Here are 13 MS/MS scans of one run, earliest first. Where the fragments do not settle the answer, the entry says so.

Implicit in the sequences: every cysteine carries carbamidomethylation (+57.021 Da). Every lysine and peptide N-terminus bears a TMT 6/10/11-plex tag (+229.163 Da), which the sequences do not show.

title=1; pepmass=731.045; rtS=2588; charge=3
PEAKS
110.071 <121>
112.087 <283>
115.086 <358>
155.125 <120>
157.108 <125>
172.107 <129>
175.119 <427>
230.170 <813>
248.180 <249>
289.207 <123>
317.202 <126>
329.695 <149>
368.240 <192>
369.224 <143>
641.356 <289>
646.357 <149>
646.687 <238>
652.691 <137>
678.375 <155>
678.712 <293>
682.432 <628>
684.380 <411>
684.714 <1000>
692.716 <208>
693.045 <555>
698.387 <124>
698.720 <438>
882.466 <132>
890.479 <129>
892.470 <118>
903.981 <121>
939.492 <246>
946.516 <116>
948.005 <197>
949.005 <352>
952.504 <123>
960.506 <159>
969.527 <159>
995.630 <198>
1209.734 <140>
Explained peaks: 112.087 -> imm R-NH3 | 157.108 -> y1-H2O | 175.119 -> y1 | 230.170 -> tag ion | 289.207 -> a1 | 317.202 -> b1 | 329.695 -> b5 2+ | 641.356 -> b5-NH3 | 698.387 -> prec-H3PO4 3+ | 882.466 -> b8-NH3 | 939.492 -> b9-NH3
Candidate peptides:
1. SAGGRPGSGPQLGT[Phospho]GRGTLR | very weak
2. SAGGRPGSGPQLGTGRGT[Phospho]LR | very weak
3. SAGGRPGS[Phospho]GPQLGTGRGTLR | very weak
Too few site-determining ions to place the modification firmly.
Observed mass: 2190.113 Da

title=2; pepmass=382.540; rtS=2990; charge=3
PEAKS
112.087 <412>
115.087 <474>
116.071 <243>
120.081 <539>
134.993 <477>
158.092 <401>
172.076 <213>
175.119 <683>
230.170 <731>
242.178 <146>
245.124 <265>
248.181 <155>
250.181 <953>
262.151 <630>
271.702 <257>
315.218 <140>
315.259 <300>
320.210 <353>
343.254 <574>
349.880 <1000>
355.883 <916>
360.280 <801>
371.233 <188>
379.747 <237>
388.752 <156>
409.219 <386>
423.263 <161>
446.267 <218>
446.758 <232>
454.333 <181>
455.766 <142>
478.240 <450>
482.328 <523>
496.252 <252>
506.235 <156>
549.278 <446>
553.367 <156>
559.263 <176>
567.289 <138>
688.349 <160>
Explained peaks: 112.087 -> imm R-NH3 | 120.081 -> imm F | 158.092 -> y1-NH3 | 175.119 -> y1 | 230.170 -> tag ion | 245.124 -> y2-NH3 | 250.181 -> b2 2+ | 262.151 -> y2 | 315.259 -> a1 | 320.210 -> b4-H3PO4 2+ | 343.254 -> b1 | 349.880 -> prec-H3PO4 3+ | 409.219 -> y3 | 478.240 -> y4-H3PO4 | 482.328 -> b2-NH3 | 549.278 -> y5-H3PO4 | 553.367 -> b3-NH3
Candidate peptides:
1. LRAS[Phospho]FSR | very strong
Theoretical neutral mass: 1144.5957 Da
Protein match: Pleckstrin homology domain-containing family N member 1 (PLEKHN1, Q494U1)
Observed mass: 1144.598 Da
Residues the ladder does not order: A3-S4

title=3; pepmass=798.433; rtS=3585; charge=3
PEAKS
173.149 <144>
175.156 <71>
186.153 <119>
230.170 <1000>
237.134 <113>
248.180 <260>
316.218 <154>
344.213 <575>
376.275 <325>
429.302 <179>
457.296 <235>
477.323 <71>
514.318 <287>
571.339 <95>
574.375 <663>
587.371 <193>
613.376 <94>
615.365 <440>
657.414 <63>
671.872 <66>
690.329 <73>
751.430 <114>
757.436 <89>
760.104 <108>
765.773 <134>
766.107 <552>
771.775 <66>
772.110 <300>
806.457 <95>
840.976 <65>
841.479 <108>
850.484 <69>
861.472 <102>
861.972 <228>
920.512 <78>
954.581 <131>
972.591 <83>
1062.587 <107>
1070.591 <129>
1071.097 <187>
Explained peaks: 230.170 -> tag ion | 316.218 -> a1 | 344.213 -> b1 | 376.275 -> y1 | 429.302 -> a2 | 457.296 -> b2 | 477.323 -> y2 | 514.318 -> b3 | 574.375 -> y3 | 587.371 -> a4 | 613.376 -> y9 2+ | 615.365 -> b4 | 657.414 -> y4-H2O | 765.773 -> prec-H3PO4 3+ | 840.976 -> y14-H3PO4 2+ | 841.479 -> y14-H3PO4 2+ iso1 | 861.472 -> b15-H3PO4 2+ | 954.581 -> y7-H2O | 972.591 -> y7
Candidate peptides:
1. NLGTPTSST[Phospho]PRPSITPTK | very weak
2. NLGTPTS[Phospho]STPRPSITPTK | very weak
3. NLGTPT[Phospho]SSTPRPSITPTK | very weak
4. NLGTPTSS[Phospho]TPRPSITPTK | very weak
Too few site-determining ions to place the modification firmly.
Protein match: Phospholipid transfer protein C2CD2L (C2CD2L, O14523)
Observed mass: 2392.277 Da

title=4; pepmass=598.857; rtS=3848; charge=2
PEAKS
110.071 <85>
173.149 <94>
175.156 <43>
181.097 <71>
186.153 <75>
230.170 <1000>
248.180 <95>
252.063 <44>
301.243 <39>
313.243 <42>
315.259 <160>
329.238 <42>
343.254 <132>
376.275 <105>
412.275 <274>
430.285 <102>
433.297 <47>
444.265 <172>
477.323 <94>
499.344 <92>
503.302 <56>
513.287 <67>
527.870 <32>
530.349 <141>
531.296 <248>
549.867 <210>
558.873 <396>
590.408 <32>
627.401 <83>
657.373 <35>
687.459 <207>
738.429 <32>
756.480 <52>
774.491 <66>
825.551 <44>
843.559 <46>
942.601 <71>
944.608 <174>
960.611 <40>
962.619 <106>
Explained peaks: 230.170 -> tag ion | 376.275 -> y1 | 433.297 -> y2 | 513.287 -> b3 | 530.349 -> y3 | 627.401 -> y4
Candidate peptides:
1. GPEGPPGK | moderate
2. GEPGPPGK | very weak
More than one peptide fits the precursor and some of the fragments.
Observed mass: 1195.699 Da

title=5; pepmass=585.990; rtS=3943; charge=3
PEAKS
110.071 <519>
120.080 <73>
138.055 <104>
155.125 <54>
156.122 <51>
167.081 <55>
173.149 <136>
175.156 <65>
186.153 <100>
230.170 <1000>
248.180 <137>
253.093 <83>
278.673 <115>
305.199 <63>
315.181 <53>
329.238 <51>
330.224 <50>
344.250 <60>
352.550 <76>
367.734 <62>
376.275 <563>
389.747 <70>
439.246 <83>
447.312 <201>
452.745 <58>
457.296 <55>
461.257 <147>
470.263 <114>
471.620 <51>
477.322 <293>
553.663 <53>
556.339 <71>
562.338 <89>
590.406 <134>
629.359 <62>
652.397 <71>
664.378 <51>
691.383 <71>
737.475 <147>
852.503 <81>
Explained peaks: 110.071 -> imm H | 120.080 -> imm F | 230.170 -> tag ion | 278.673 -> b3-H3PO4 2+ | 376.275 -> y1 | 461.257 -> b6-H3PO4 2+ | 477.322 -> y2 | 556.339 -> b3-H3PO4 | 590.406 -> y3 | 737.475 -> y4 | 852.503 -> y5
Candidate peptides:
1. RTS[Phospho]IHDFLTK | weak
2. RT[Phospho]SIHDFLTK | weak
Too few site-determining ions to place the modification firmly.
Protein match: Girdin (CCDC88A, Q3V6T2)
Observed mass: 1754.948 Da

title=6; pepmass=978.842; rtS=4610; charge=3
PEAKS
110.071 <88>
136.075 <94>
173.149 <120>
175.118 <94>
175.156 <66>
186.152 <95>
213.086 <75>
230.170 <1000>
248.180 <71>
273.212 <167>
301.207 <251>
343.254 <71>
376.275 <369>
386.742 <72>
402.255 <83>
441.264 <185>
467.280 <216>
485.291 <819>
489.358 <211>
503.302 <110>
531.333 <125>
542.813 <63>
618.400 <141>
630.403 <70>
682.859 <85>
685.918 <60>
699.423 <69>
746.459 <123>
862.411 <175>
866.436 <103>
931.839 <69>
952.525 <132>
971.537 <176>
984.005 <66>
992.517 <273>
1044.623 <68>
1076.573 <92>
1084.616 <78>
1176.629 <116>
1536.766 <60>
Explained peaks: 136.075 -> imm Y | 230.170 -> tag ion | 273.212 -> a1 | 301.207 -> b1 | 376.275 -> y1 | 402.255 -> b2 | 485.291 -> b3-H2O | 489.358 -> y2 | 503.302 -> b3 | 618.400 -> y3 | 682.859 -> b11 2+ | 746.459 -> y4 | 1044.623 -> y7
Candidate peptides:
1. ATTPPNQGRPDS[Phospho]PVYANLQELK | weak
2. ATTPPNQGRPDSPVY[Phospho]ANLQELK | weak
Too few site-determining ions to place the modification firmly.
Protein match: Rho GTPase-activating protein 12 (ARHGAP12, Q8IWW6)
Observed mass: 2933.504 Da

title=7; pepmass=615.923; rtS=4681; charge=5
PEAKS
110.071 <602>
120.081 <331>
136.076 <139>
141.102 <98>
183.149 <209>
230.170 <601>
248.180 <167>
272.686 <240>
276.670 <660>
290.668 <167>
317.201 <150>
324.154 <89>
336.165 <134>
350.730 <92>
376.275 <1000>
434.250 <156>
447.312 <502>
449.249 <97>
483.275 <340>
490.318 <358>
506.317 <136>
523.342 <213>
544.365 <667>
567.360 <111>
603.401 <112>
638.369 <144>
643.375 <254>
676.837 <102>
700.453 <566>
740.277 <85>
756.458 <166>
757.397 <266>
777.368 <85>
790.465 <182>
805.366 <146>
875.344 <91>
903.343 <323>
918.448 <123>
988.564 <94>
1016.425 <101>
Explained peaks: 110.071 -> imm H | 120.081 -> imm F | 230.170 -> tag ion | 272.686 -> y3 2+ | 317.201 -> b1 | 324.154 -> internal PPE | 336.165 -> internal PTH | 376.275 -> y1 | 447.312 -> y2 | 449.249 -> internal LPTH | 483.275 -> b3-H3PO4 | 544.365 -> y3 | 790.465 -> b6-H3PO4 | 988.564 -> b8-H3PO4
Candidate peptides:
1. SPS[Phospho]PPLPTHIPPEPPRT[Phospho]PPFPAK | strong
Theoretical neutral mass: 3074.5801 Da
Protein match: Phosphatase and actin regulator 4 (PHACTR4, Q8IZ21)
Observed mass: 3074.579 Da
Residues the ladder does not order: P2-F20

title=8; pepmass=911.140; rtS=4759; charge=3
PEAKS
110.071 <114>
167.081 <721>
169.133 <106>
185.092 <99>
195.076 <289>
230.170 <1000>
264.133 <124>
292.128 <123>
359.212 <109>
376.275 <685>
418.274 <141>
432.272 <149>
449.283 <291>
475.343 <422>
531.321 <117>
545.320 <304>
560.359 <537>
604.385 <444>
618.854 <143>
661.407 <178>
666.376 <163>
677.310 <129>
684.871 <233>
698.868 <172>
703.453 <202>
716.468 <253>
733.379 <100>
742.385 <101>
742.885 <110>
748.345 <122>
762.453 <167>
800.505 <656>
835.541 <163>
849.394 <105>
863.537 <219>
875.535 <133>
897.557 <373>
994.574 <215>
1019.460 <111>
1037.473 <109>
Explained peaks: 167.081 -> internal SP-H2O | 185.092 -> internal SP | 230.170 -> tag ion | 359.212 -> b1 | 376.275 -> y1 | 432.272 -> b3 2+ | 449.283 -> y6 2+ | 475.343 -> y2 | 545.320 -> b5 2+ | 604.385 -> y3 | 618.854 -> b6 2+ | 698.868 -> b7 2+ | 703.453 -> y4 | 716.468 -> b2 | 733.379 -> b8-H2O 2+ | 742.385 -> b8 2+ | 742.885 -> b8 2+ iso1 | 800.505 -> y5 | 835.541 -> a3 | 863.537 -> b3 | 897.557 -> y6
Candidate peptides:
1. EKFPEFCSSPS[Phospho]PPVEVK | weak
2. EKFPEFCSS[Phospho]PSPPVEVK | weak
3. EKFPEFCS[Phospho]SPSPPVEVK | very weak
Too few site-determining ions to place the modification firmly.
Protein match: Integrator complex subunit 3 (INTS3, Q68E01)
Observed mass: 2730.398 Da

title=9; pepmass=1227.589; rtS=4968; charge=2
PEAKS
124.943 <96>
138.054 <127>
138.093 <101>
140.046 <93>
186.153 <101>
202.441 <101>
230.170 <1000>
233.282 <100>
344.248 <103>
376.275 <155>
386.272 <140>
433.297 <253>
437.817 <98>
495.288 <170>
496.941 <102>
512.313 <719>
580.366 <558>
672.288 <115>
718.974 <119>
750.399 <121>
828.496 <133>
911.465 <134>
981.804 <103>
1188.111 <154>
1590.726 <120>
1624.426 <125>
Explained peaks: 230.170 -> tag ion | 376.275 -> y1 | 386.272 -> b1 | 433.297 -> y2 | 512.313 -> b3-H3PO4 | 580.366 -> y3 | 911.465 -> y6
Candidate peptides:
1. RGS[Phospho]PSAAFTFPDTDDFGK | moderate
2. RGSPS[Phospho]AAFTFPDTDDFGK | very weak
3. RGSPSAAFT[Phospho]FPDTDDFGK | very weak
Too few site-determining ions to place the modification firmly.
Protein match: Tetratricopeptide repeat protein 7A (TTC7A, Q9ULT0)
Observed mass: 2453.163 Da

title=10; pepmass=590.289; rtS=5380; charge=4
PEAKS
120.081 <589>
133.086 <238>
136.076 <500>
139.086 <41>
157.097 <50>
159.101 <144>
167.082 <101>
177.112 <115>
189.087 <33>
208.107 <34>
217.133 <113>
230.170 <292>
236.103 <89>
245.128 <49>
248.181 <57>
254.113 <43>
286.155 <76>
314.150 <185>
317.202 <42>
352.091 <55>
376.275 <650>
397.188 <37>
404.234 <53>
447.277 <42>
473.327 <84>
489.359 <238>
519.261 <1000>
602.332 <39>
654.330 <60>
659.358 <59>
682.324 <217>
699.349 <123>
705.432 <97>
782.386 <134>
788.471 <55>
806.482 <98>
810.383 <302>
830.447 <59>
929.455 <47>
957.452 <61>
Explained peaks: 120.081 -> imm F | 136.076 -> imm Y | 217.133 -> internal FP-CO | 230.170 -> tag ion | 245.128 -> internal FP | 317.202 -> b1 | 352.091 -> internal PSS[Phospho] | 376.275 -> y1 | 404.234 -> b2 | 489.359 -> y2 | 519.261 -> b3 | 654.330 -> a4 | 682.324 -> b4 | 705.432 -> y4 | 782.386 -> a5 | 788.471 -> y5-H2O | 806.482 -> y5 | 810.383 -> b5 | 929.455 -> a6 | 957.452 -> b6
Candidate peptides:
1. SSDYQFPSS[Phospho]PFTDTLK | moderate
2. SSDYQFPS[Phospho]SPFTDTLK | very weak
Too few site-determining ions to place the modification firmly.
Protein match: Protein TASOR (TASOR, Q9UK61)
Observed mass: 2357.127 Da

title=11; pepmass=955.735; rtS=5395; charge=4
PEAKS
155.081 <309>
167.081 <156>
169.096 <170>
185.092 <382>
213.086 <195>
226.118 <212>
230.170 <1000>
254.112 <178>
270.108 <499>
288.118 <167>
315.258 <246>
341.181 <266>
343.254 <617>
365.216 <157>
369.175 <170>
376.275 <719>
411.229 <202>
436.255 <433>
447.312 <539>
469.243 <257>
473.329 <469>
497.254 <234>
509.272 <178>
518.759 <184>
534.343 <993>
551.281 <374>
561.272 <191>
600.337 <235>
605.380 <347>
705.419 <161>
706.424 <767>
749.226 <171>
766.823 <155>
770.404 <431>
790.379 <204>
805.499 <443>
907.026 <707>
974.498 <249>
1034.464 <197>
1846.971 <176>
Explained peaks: 155.081 -> internal PG | 167.081 -> internal PS-H2O | 169.096 -> internal PA | 185.092 -> internal PS | 213.086 -> internal PD | 226.118 -> internal QP | 230.170 -> tag ion | 270.108 -> internal PDG | 288.118 -> internal ADT | 315.258 -> a1 | 343.254 -> b1 | 365.216 -> internal PGPL | 369.175 -> internal PDGV | 376.275 -> y1 | 436.255 -> internal PGPLA | 447.312 -> y2 | 534.343 -> y3 | 551.281 -> internal PGPLAD | 600.337 -> b3 | 605.380 -> y4 | 706.424 -> y5 | 770.404 -> b5-H3PO4 | 805.499 -> y6 | 1034.464 -> b7-H2O
Candidate peptides:
1. LPCTS[Phospho]PSGSTTTQPAPDGVPGPLADTSLVTASAK | moderate
2. LPCT[Phospho]SPSGSTTTQPAPDGVPGPLADTSLVTASAK | very weak
Too few site-determining ions to place the modification firmly.
Protein match: BCL-6 corepressor-like protein 1 (BCORL1, Q5H9F3)
Observed mass: 3818.911 Da

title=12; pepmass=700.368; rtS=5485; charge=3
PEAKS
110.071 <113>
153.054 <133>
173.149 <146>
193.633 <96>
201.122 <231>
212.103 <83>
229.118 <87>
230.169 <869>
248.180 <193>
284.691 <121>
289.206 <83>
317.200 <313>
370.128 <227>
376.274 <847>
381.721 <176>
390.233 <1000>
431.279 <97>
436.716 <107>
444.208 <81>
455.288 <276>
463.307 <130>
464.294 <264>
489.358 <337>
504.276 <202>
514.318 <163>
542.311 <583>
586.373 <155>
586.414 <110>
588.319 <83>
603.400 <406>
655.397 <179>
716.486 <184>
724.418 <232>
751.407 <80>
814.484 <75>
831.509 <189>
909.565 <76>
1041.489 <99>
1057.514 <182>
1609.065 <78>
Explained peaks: 201.122 -> internal DI-CO | 229.118 -> internal DI | 230.169 -> tag ion | 289.206 -> a1 | 317.200 -> b1 | 376.274 -> y1 | 489.358 -> y2 | 514.318 -> a3 | 542.311 -> b3 | 586.373 -> y3-NH3 | 603.400 -> y3 | 655.397 -> b4 | 716.486 -> y4 | 724.418 -> b5-H3PO4 | 814.484 -> y5-NH3 | 831.509 -> y5 | 1057.514 -> b8-H3PO4
Candidate peptides:
1. SPQIS[Phospho]MSDIDLNLK | moderate
2. SPQISMS[Phospho]DIDLNLK | very weak
Too few site-determining ions to place the modification firmly.
Protein match: Neuroblast differentiation-associated protein AHNAK (AHNAK, Q09666)
Observed mass: 2098.082 Da

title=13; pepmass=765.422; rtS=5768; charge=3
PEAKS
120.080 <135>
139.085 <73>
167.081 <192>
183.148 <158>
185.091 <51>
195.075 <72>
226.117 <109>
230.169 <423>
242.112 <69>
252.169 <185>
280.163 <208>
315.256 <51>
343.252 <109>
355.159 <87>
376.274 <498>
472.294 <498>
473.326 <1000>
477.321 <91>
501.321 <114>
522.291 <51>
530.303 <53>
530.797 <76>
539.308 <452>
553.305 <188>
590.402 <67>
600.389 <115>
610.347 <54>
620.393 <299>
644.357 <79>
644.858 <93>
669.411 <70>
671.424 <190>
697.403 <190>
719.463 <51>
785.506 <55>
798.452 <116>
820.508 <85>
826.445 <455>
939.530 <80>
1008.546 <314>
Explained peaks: 120.080 -> imm F | 226.117 -> internal PQ | 230.169 -> tag ion | 315.256 -> a1 | 343.252 -> b1 | 355.159 -> internal EPQ | 376.274 -> y1 | 472.294 -> b2 | 473.326 -> y2 | 620.393 -> y3 | 669.411 -> a4 | 697.403 -> b4 | 719.463 -> y4 | 798.452 -> a5 | 820.508 -> y5 | 826.445 -> b5 | 939.530 -> b6 | 1008.546 -> b7-H3PO4
Candidate peptides:
1. LEPQELS[Phospho]PLSATVFPK | very strong
Theoretical neutral mass: 2293.2376 Da
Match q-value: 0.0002
Observed mass: 2293.244 Da
Residues the ladder does not order: P3-Q4, S7-A11

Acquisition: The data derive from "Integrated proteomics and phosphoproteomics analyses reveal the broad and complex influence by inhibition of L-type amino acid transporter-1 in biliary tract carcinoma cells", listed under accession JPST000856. The sample derives from Homo sapiens. Experimental condition: strain: HuCCT1; material: biliary tract cancer cells; extract: IMAC phosphopeptide enrichment. The protease used was trypsin. Data were collected on Q Exactive.